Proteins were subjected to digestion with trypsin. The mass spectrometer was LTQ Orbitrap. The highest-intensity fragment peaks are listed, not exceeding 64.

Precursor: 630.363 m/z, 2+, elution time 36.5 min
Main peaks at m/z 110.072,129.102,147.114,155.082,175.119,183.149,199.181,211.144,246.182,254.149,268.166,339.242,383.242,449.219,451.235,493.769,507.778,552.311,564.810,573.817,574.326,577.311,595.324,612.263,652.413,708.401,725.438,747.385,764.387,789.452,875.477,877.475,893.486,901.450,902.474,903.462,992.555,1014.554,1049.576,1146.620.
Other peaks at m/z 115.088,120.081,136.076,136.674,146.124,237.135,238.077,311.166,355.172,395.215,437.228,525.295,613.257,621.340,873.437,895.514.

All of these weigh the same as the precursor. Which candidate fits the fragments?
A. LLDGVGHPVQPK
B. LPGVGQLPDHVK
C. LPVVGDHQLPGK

Pick B, LPGVGQLPDHVK.

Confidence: 99%
Annotated peaks:
- 147.114: y1
- 246.182: y2
- 383.242: y3
- 595.324: y5
- 708.401: y6
- 893.486: y8
- 992.555: y9
- 1049.576: y10
- 525.295: y10++
- 1146.620: y11
- 573.817: y11++
- 211.144: b2
- 268.166: b3
- 552.311: b6
- 877.475: b9
- 1014.554: b10
- 507.778: b10++
- 129.102: y1-H2O
- 577.311: y5-H2O
- 875.477: y8-H2O
- 564.810: y11-H2O++
- 183.149: a2
- 155.082: PG internal
- 237.135: HV internal
- 254.149: PGV internal
- 449.219: PDHV internal
- 110.072: imm(H)